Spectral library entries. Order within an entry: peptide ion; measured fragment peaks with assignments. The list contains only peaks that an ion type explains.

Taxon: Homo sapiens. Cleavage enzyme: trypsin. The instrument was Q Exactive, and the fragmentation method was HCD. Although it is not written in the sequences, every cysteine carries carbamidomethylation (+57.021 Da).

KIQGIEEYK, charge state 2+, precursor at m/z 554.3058
> 101.107;5 <a_1>
> 102.055;4 <immonium E>
> 129.102;100 <y_1-H2O>
> 130.086;18 <y_1-NH3>
> 136.076;15 <immonium Y>
> 147.113;28 <y_1>
> 225.159;4 <b_2-NH3>
> 242.185;4 <b_2>
> 299.170;5 <IQG internal>
> 310.176;24 <y_2>
> 352.233;4 <b_3-H2O>
> 421.207;6 <y_3-H2O>
> 428.213;4 <QGIE internal>
> 439.218;5 <y_3>
> 540.349;4 <b_5>
> 545.792;5 <prec-NH3(2+)>
> 568.260;7 <y_4>
> 738.365;21 <y_6>
> 798.434;9 <b_7>
> 848.412;10 <y_7-H2O>
> 849.396;32 <y_7-NH3>
> 866.424;22 <y_7>
> 979.509;24 <y_8>
Certainty: near certain

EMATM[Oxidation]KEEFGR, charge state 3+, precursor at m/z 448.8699
> 102.055;57 <a_1>
> 120.081;22 <immonium F>
> 158.092;20 <y_1-NH3>
> 175.119;64 <y_1>
> 232.140;24 <y_2>
> 233.095;28 <a_2>
> 379.208;57 <y_3>
> 383.198;26 <y_6(2+)>
> 424.716;24 <y_7-CH4SO(2+)>
> 456.715;38 <y_7(2+)>
> 475.240;18 <y_8-CH4SO(2+)>
> 507.240;36 <y_8(2+)>
> 508.250;60 <y_4>
> 510.758;53 <y_9-CH4SO(2+)>
> 533.753;18 <y_9-H2O(2+)>
> 542.757;20 <y_9(2+)>
> 619.280;24 <y_5-H2O>
> 637.293;100 <y_5>
> 765.388;71 <y_6>
> 848.426;25 <y_7-CH4SO>
Certainty: near certain